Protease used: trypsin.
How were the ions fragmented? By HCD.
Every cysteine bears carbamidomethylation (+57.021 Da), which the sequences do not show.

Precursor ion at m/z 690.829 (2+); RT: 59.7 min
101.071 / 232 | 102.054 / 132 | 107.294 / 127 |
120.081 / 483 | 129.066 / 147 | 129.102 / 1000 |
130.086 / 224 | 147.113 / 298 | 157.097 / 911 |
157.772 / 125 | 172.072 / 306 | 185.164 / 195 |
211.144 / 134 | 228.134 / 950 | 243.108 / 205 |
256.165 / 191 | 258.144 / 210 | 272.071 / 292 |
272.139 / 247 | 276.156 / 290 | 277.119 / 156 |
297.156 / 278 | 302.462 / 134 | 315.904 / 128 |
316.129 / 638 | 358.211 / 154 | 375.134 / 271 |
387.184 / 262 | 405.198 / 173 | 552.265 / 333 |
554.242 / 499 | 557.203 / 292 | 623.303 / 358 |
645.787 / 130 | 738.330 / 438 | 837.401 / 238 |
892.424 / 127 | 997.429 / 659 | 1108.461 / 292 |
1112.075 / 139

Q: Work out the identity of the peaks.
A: 147.113 [y1+] | 276.156 [y2+] | 405.198 [y3+] | 552.265 [y4+] | 623.303 [y5+] | 738.330 [y6+] | 837.401 [y7+] | 997.429 [y8+] | 157.097 [b1+] | 256.165 [b2+] | 130.086 [y1-NH3+] | 258.144 [y2-H2O+] | 387.184 [y3-H2O+] | 1108.461 [y9-NH3+] | 554.242 [y9-H2O++] | 129.102 [a1+] | 228.134 [int VQ] | 277.119 [int FE] | 375.134 [int CVD] | 101.071 [immonium Q] | 102.054 [immonium E] | 120.081 [immonium F]

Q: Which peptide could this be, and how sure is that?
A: (+43.01)-LVQCVDAFEEK (0.99)